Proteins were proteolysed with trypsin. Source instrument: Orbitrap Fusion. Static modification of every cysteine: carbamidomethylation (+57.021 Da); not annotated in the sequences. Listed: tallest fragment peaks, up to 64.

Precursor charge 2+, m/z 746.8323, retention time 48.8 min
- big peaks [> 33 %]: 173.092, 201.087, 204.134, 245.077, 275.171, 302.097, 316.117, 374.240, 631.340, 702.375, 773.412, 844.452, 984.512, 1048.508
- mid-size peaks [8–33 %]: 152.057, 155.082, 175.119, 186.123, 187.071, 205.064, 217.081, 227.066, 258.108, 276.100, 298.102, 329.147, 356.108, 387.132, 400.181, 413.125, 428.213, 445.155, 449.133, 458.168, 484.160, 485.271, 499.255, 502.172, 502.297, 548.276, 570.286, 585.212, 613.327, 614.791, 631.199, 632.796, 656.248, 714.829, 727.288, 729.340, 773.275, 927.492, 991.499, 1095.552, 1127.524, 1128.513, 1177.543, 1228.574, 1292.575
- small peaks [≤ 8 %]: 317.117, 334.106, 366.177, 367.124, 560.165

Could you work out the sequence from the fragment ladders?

Taking the precursor at m/z 746.8323 with its charge of 2+, we get a neutral mass of 1491.650 Da.

With water plus a proton (19.018) as the starting point, the y ladder from the C-terminus reads:
y2 204.134: +185.116 = possibly G + K
y3 275.171: +71.037 = A
y4 374.240: +99.069 = V
y5 502.297: +128.057 = Q
y6 631.340: +129.043 = E
y7 702.375: +71.035 = A
y8 773.412: +71.037 = A
y9 844.452: +71.040 = A
y10 991.499: +147.047 = M(+15.99)
y11 1048.508: +57.009 = G
y12 1177.543: +129.035 = E
y13 1292.575: +115.032 = D
Whole peptide (MH+) minus the last y ion: 200.08 = possibly A + E

Series: b; read from: N-terminus; start: a proton (1.007):
b2 201.087: +200.080 = possibly A + E
b3 316.117: +115.030 = D
b4 445.155: +129.038 = E
b5 502.172: +57.017 = G

Result: [200.080 Da]DEGM(+15.99)AAAEQVA[185.116 Da], incomplete where a mass is shown.

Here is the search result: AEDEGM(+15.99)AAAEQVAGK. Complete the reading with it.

The gap of 200.080 is AE, calculated 200.080.
The gap of 185.116 is GK, calculated 185.116.
Peptide mass: 1491.651 Da (calculated).

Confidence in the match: very strong
Peak identities:
y2: 204.134
y3: 275.171
y4: 374.240
y5: 502.297
y6: 631.340
y7: 702.375
y8: 773.412
y9: 844.452
y10: 991.499
y11: 1048.508
y12: 1177.543
y13: 1292.575
b2: 201.087
b3: 316.117
b4: 445.155
b5: 502.172
y2-H2O: 186.123
y5-NH3: 485.271
y6-H2O: 613.327
y10-CH4SO: 927.492
y11-CH4SO: 984.512
y13-CH4SO: 1228.574
b3-H2O: 298.102
b5-H2O: 484.160
b6-CH4SO: 585.212
b6-H2O: 631.199
b7-CH4SO: 656.248
b8-CH4SO: 727.288
b8-H2O: 773.275
a2: 173.092
precursor-CH4SO(2+): 714.829
internal-EG: 187.071
internal-GM(+15.99): 205.064
internal-ED-CO: 217.081
internal-ED-H2O: 227.066
internal-ED: 245.077
internal-EQ: 258.108
internal-GM(+15.99)A: 276.100
internal-DEG: 302.097
internal-AEQ: 329.147
internal-EGM(+15.99): 334.106
internal-AAEQ: 400.181
internal-AEQV: 428.213
internal-DEGM(+15.99): 449.133